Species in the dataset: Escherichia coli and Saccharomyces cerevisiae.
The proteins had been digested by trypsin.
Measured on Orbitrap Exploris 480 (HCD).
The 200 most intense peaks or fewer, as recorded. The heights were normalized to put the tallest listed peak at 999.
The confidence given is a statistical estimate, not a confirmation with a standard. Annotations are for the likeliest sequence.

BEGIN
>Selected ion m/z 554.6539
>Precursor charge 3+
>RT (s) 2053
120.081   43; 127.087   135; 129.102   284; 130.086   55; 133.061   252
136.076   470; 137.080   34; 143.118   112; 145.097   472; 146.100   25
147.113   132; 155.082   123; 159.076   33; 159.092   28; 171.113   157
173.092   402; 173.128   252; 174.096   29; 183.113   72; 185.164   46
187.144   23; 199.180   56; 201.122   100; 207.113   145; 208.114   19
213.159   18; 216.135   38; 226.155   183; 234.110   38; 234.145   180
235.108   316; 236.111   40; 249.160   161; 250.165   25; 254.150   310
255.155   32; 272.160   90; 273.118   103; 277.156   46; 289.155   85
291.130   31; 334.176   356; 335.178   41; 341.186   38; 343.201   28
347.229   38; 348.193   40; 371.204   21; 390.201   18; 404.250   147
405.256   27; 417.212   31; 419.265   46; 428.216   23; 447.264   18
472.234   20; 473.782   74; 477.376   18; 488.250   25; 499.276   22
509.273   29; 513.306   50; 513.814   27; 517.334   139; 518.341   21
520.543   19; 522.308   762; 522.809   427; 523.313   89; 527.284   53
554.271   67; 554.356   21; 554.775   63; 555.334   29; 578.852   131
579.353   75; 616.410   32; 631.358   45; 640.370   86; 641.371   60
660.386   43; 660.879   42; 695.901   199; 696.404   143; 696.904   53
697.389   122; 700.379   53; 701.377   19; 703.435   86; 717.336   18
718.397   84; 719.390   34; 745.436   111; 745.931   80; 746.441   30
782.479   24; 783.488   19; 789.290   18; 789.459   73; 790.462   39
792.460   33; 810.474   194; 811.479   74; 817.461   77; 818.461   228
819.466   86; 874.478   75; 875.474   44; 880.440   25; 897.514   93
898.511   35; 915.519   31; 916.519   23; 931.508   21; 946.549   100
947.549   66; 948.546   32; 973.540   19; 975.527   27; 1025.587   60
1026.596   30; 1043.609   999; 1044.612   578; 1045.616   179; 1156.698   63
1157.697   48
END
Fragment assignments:
mz,ion
147.113,y1
234.145,y2
347.229,y3
404.250,y4
517.334,y5
703.435,y7
818.461,y8
946.549,y9
473.782,y9^2
1043.609,y10
522.308,y10^2
1156.698,y11
578.852,y11^2
660.386,y12^2
695.901,y13^2
745.436,y14^2
173.092,b2
272.160,b3
343.201,b4
129.102,y1-18
130.086,y1-17
216.135,y2-18
513.306,y10-18^2
155.082,b2-18
254.150,b3-18
488.250,b5-18
145.097,a2
143.118,int. VA-28
171.113,int. VA
173.128,int. TV-28
183.113,int. TV-18
185.164,int. VI-28
201.122,int. TV
207.113,int. AY-28
213.159,int. VI
226.155,int. PK
235.108,int. AY
249.160,int. YI-28
277.156,int. YI
334.176,int. VAY
348.193,int. AYI
428.216,int. PKDS
447.264,int. VAYI
527.284,int. PKDSV
640.370,int. PKDSVI
136.076,Imm-Y
137.080,Imm-Y iso1
146.100,a2 iso1
174.096,b2 iso1
208.114,int. AY-28 iso1
236.111,int. AY iso1
250.165,int. YI-28 iso1
255.155,b3-18 iso1
335.178,int. VAY iso1
405.256,y4 iso1
518.341,y5 iso1
522.809,y10^2 iso1
523.313,y10^2 iso2
579.353,y11^2 iso1
641.371,int. PKDSVI iso1
696.404,y13^2 iso1
696.904,y13^2 iso2
745.931,y14^2 iso1
819.466,y8 iso1
947.549,y9 iso1
948.546,y9 iso2
1044.612,y10 iso1
1045.616,y10 iso2
1157.697,y11 iso1
Match: ATVAYIPKDSVIGLSK
ID confidence: 99%
Calculated monoisotopic mass: 1660.9400 Da
Mass error: -0.1 ppm
Backbone bonds with an ion: 13 of 15
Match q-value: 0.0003
Source protein: GTP cyclohydrolase 1 (folE, P0A6T7)
Residues: 122-137
Measured neutral mass: 1660.940 Da
Stretches of unproven order: A1-T2, S10-V11